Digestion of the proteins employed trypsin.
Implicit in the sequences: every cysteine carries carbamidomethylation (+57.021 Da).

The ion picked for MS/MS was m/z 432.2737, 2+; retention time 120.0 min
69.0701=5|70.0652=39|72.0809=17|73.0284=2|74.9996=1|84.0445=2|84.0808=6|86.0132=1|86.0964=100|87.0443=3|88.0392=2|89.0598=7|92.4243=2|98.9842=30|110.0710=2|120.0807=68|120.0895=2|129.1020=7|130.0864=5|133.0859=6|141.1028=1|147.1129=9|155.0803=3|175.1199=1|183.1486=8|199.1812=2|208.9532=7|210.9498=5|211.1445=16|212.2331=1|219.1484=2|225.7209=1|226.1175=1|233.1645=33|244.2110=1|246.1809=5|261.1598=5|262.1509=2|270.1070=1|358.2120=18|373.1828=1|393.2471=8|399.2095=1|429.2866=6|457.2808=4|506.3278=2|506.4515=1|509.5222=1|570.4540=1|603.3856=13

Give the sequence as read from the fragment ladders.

Precursor m/z 432.2737, charge 2+, neutral mass 862.533 Da.

Take water plus a proton (19.018) as the start and read the y series from the C-terminus:
y1 147.1129: +128.0951 = K
y2 246.1809: +99.0680 = V
y3 393.2471: +147.0662 = F
y4 506.3278: +113.0807 = L/I
y5 603.3856: +97.0578 = P
How far from the last y ion to MH+? 260.15 = a gap that fits F + L/I (order open)

b series, read from the N-terminus, starting from a proton (1.007):
b2 261.1598: +260.1525 = a gap that fits F + L/I (order open)
b3 358.2120: +97.0522 = P

Reading, N- to C-terminus: <gap 260.1525>PLFVK (unresolved stretches are given as masses). L stands for leucine or isoleucine, which have the same mass.

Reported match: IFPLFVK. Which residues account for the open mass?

Gap 260.1525 -> IF (260.152)
The peptide's calculated mass is 862.532 Da.

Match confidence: 0.98
Peaks accounted for:
m/z 147.1129: y1
m/z 246.1809: y2
m/z 393.2471: y3
m/z 506.3278: y4
m/z 603.3856: y5
m/z 261.1598: b2
m/z 358.2120: b3
m/z 129.1020: y1-H2O
m/z 130.0864: y1-NH3
m/z 233.1645: a2
m/z 183.1486: int. PL-CO
m/z 211.1445: int. PL
m/z 457.2808: int. PLFV
m/z 70.0652: imm. P
m/z 72.0809: imm. V
m/z 84.0808: imm. K-NH3
m/z 86.0964: imm. L/I
m/z 120.0807: imm. F